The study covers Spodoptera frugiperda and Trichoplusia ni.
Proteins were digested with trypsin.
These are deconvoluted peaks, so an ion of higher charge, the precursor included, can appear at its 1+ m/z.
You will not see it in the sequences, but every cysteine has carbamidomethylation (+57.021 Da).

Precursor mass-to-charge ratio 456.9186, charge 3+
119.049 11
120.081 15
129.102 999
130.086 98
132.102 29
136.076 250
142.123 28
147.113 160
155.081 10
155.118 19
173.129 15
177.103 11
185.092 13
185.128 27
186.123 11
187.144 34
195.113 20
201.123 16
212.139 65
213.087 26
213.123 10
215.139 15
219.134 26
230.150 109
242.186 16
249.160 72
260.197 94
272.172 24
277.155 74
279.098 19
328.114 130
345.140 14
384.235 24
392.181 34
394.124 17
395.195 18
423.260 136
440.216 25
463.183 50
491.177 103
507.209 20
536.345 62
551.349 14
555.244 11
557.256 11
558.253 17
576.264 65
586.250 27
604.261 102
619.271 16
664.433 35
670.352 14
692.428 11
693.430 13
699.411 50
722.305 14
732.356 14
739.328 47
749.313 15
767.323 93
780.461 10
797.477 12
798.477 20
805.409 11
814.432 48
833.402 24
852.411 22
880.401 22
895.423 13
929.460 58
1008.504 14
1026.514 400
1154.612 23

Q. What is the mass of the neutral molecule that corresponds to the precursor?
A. 1367.734 Da. Working: subtract the proton mass 1.00728 from the m/z, then multiply by 3.

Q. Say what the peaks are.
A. {"147.11": "y1 +K", "260.20": "y2 +L", "423.26": "y3 +Y", "536.35": "y4 +L", "699.41": "y5 +Y", "814.43": "y6 +D", "929.46": "y7 +D", "1026.51": "y8 +P", "1154.61": "y9 +K", "215.14": "b2 +IT", "833.40": "b7", "129.10": "y1-H2O", "130.09": "y1-NH3", "242.19": "y2-H2O", "1008.50": "y8-H2O", "187.14": "a2", "805.41": "a7", "328.11": "PDD internal", "392.18": "DYL internal", "394.12": "DDY internal", "440.22": "YLY internal", "491.18": "PDDY internal", "507.21": "DDYL internal", "555.24": "DYLY internal", "604.26": "PDDYL internal", "767.32": "PDDYLY internal", "136.08": "immonium Y"}

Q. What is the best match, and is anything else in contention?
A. ITKPDDYLYLK
P(correct): 0.99

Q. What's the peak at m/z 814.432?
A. The ion y6 gives the peak at m/z 814.432; it corresponds to the last 6 residues (DYLYLK), charge 1+.

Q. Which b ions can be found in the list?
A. b2 and b7.